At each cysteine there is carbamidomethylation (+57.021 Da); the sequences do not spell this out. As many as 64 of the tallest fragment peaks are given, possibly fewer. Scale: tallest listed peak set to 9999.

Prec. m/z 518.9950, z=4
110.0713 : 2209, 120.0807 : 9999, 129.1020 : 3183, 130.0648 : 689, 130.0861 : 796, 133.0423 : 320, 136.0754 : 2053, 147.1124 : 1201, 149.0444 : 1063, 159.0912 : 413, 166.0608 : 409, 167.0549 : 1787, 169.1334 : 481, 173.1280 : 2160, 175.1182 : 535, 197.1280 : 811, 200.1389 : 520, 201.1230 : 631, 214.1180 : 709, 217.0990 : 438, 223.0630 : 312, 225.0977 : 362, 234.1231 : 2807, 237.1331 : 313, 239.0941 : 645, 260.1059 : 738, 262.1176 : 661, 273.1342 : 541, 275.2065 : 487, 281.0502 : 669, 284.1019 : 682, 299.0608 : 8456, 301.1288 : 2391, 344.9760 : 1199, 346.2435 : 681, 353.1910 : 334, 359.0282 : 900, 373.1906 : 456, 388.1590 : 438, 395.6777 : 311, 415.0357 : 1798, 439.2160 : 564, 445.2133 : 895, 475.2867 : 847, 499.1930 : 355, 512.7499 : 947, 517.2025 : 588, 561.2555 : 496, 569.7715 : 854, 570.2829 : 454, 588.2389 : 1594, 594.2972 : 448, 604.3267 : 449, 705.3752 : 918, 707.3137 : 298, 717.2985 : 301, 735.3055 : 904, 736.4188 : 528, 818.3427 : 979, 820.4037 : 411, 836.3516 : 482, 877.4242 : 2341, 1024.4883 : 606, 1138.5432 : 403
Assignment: YHSEAFTVNFGDTEEAKK, confident
Chemical formula: C92H133N23O32 | Theoretical neutral mass: 2071.9487 Da | Precursor mass error: +1.1 ppm | Explained intensity: 64% | Bond coverage: 16 of 17 | Source protein: Alpha-1-antitrypsin (SERPINA1, P01009) | Residues: 162-179 | Taxon: Homo sapiens
Peak labels:
110.0713 : 2209 "imm. H", 120.0807 : 9999 "imm. F", 129.1020 : 3183 "y1-H2O", 130.0648 : 689 "?", 130.0861 : 796 "y1-NH3", 133.0423 : 320 "?", 136.0754 : 2053 "imm. Y", 147.1124 : 1201 "y1", 149.0444 : 1063 "?", 159.0912 : 413 "?", 166.0608 : 409 "?", 167.0549 : 1787 "?", 169.1334 : 481 "?", 173.1280 : 2160 "internal-TV-CO", 175.1182 : 535 "?", 197.1280 : 811 "?", 200.1389 : 520 "internal-AK", 201.1230 : 631 "internal-TV", 214.1180 : 709 "internal-VN", 217.0990 : 438 "?", 223.0630 : 312 "?", 225.0977 : 362 "internal-HS", 234.1231 : 2807 "internal-NF-CO", 237.1331 : 313 "?", 239.0941 : 645 "?", 260.1059 : 738 "?", 262.1176 : 661 "internal-NF", 273.1342 : 541 "a2", 275.2065 : 487 "y2", 281.0502 : 669 "?", 284.1019 : 682 "?", 299.0608 : 8456 "?", 301.1288 : 2391 "b2", 344.9760 : 1199 "?", 346.2435 : 681 "y3", 353.1910 : 334 "y6(2+)", 359.0282 : 900 "?", 373.1906 : 456 "?", 388.1590 : 438 "b3", 395.6777 : 311 "?", 415.0357 : 1798 "?", 439.2160 : 564 "y8(2+)", 445.2133 : 895 "?", 475.2867 : 847 "y4", 499.1930 : 355 "b4-H2O", 512.7499 : 947 "y9(2+)", 517.2025 : 588 "b4", 561.2555 : 496 "y10-NH3(2+)", 569.7715 : 854 "y10(2+)", 570.2829 : 454 "?", 588.2389 : 1594 "b5", 594.2972 : 448 "?", 604.3267 : 449 "y5", 705.3752 : 918 "y6", 707.3137 : 298 "a6", 717.2985 : 301 "b6-H2O", 735.3055 : 904 "b6", 736.4188 : 528 "?", 818.3427 : 979 "b7-H2O", 820.4037 : 411 "y7", 836.3516 : 482 "b7", 877.4242 : 2341 "y8", 1024.4883 : 606 "y9", 1138.5432 : 403 "y10"

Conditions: The sample originates from Homo sapiens. Conditions of this sample: material: urine; clinical group: healthy; extract: protein fraction (ultrafiltration retentate, digested); fraction: fraction 7-9; method: LC-MS/MS, Q Exactive. Spectra were acquired by HCD fragmentation.